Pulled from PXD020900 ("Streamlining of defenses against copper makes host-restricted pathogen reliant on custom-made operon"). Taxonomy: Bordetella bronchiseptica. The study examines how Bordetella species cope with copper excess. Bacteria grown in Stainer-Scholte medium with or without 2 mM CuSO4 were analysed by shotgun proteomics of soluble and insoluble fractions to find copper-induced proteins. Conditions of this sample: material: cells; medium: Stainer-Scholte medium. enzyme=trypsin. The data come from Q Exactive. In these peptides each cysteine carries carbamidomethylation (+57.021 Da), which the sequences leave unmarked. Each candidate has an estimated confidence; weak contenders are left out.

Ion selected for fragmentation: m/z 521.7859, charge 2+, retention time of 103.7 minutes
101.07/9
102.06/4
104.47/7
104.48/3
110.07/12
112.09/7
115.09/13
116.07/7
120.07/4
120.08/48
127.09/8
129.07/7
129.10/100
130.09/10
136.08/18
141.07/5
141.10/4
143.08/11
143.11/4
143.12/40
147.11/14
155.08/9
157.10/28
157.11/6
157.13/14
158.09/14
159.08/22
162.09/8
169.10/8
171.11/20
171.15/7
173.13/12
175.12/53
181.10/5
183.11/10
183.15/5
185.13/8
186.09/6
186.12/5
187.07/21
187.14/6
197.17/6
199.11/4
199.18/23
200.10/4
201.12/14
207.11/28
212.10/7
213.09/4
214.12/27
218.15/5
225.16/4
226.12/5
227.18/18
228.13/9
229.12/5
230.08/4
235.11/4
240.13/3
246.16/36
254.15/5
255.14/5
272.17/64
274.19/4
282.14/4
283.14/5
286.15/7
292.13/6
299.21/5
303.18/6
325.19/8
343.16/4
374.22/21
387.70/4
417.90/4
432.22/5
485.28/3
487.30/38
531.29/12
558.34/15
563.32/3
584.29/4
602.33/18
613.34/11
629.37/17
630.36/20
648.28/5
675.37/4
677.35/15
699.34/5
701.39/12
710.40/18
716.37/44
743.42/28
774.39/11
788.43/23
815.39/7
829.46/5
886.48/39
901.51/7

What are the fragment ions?
175.12 y1 +R; 303.18 y2 +Q; 374.22 y3 +A; 487.30 y4 +L; 602.33 y5 +D; 716.37 y6 +N; 829.46 y7 +L; 886.48 y8 +G; 157.10 b2 +GV; 214.12 b3 +G; 157.11 y1-H2O; 158.09 y1-NH3; 286.15 y2-NH3; 699.34 y6-NH3; 129.10 a2; 186.12 a3; 343.16 internal LND; 101.07 imm Q; 112.09 imm R-NH3

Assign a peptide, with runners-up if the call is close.
GVGLNDLAQR (0.99)

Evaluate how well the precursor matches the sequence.
With a calculated m/z of 521.7856, the error comes to +0.5 ppm.

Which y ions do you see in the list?
y1, y2, y3, y4, y5, y6, y7 and y8.